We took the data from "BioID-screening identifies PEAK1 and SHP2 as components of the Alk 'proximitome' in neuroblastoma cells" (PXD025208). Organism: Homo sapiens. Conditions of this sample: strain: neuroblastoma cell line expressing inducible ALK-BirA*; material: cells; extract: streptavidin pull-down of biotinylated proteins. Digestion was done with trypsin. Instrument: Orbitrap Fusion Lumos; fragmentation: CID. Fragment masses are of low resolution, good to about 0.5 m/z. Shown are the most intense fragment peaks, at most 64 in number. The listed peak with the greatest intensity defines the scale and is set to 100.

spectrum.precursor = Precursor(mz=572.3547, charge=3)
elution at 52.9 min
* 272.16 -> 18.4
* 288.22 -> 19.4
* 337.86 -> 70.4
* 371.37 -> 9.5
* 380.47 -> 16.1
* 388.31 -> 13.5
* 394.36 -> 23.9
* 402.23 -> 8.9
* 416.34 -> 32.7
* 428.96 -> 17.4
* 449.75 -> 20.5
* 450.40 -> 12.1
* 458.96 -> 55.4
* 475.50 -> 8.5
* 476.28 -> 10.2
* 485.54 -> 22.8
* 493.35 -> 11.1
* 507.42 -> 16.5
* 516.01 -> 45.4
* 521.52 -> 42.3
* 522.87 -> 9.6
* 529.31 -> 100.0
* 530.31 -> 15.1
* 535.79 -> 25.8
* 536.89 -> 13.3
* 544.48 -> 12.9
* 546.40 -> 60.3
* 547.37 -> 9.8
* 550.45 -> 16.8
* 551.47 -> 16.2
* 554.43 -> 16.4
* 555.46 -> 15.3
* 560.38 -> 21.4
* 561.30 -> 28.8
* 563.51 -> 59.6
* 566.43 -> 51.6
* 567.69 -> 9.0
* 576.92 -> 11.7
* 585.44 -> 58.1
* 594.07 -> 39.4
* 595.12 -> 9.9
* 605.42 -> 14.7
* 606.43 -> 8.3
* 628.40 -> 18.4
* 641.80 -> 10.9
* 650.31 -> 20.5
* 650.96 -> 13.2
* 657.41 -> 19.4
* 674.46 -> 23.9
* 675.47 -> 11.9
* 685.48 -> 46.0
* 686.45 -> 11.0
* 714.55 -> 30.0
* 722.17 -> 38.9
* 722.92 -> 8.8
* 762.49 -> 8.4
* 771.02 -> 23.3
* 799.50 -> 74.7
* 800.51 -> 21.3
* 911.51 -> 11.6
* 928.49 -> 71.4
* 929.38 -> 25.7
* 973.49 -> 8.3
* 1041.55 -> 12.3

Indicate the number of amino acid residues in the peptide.
It has 12 residues.

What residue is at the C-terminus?
Arginine (R)

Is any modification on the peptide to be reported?
Yes, report a TMTpro tag on K2.

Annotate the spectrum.
y2 288.22, b3++ 337.86, b4++ 394.36, y3 416.34, b5++ 458.96, b6++ 516.01, y9++ 521.52, y4 529.31, y4 isotope 530.31, b7++ 544.48, b2 546.40, b2 isotope 547.37, parent-H2O+++ 566.43, y10++ 585.44, b8++ 594.07, y5 628.40, b9++ 650.31, b3-NH3 657.41, b3 674.46, b3 isotope 675.47, y6 685.48, y6 isotope 686.45, b10++ 714.55, b11++ 771.02, y7 799.50, y7 isotope 800.51, y8-NH3 911.51, y8 928.49, y8 isotope 929.38, y9 1041.55

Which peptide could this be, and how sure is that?
IK(tmtpro)QLENGVLQIR
Probability: 98%

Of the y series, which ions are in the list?
y2, y3, y4, y5, y6, y7, y8, y9 and y10.

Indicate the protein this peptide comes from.
Roundabout homolog 1 (ROBO1, Q9Y6N7), residues 502 to 513.

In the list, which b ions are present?
b2, b3, b4, b5, b6, b7, b8, b9, b10 and b11.